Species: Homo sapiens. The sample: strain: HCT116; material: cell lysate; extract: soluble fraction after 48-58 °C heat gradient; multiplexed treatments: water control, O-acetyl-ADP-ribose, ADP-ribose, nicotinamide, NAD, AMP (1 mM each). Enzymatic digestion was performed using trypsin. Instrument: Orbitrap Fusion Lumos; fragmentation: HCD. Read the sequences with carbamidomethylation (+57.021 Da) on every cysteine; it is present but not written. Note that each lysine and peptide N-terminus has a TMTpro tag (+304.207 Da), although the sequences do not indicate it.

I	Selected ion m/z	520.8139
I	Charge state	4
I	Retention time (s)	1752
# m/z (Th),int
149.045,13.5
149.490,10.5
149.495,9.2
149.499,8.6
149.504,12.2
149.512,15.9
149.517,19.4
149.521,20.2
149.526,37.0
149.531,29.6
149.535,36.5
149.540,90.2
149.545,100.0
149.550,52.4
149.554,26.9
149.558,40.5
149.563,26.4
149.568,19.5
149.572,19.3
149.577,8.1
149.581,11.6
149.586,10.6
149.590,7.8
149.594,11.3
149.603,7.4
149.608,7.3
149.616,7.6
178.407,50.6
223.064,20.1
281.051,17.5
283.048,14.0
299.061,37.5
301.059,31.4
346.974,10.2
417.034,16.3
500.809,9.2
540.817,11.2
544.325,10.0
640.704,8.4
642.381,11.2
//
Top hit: LRPITDSPVLGAQRPR
Match confidence: 45%
Observed mass: 2079.226 Da
Fragment ions:
y10(2+) 540.817
b6(2+) 500.809
b7(2+) 544.325
b9(2+) 642.381